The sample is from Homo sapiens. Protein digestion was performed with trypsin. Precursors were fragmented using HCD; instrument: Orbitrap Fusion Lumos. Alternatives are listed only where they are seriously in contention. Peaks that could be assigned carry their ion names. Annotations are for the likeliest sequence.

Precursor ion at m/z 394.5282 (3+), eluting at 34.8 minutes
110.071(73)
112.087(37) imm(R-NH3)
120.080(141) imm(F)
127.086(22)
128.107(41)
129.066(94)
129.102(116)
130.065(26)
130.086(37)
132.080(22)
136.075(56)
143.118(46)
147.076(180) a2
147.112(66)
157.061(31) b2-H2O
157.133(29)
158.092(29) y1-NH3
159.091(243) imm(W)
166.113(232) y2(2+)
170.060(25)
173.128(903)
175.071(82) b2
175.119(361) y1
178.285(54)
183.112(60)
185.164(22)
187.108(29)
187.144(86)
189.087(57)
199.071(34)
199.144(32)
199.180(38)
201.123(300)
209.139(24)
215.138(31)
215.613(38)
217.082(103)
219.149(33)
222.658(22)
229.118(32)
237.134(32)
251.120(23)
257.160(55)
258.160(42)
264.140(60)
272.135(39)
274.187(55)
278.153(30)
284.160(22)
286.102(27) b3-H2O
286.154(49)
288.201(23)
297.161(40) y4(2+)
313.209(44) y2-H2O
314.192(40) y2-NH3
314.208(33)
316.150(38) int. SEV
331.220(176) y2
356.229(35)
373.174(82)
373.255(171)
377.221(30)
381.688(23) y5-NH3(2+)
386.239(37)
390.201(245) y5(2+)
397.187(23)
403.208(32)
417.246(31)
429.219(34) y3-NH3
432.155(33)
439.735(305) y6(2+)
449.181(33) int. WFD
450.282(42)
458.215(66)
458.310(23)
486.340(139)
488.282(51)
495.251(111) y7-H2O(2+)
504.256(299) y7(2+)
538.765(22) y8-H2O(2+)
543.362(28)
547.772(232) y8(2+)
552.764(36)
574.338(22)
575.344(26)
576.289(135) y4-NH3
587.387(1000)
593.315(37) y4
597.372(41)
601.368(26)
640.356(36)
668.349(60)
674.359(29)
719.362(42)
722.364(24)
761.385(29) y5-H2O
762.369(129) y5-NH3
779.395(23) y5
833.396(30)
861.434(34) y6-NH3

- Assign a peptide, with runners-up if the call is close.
  SSEVWFDRR
Confidence: 0.99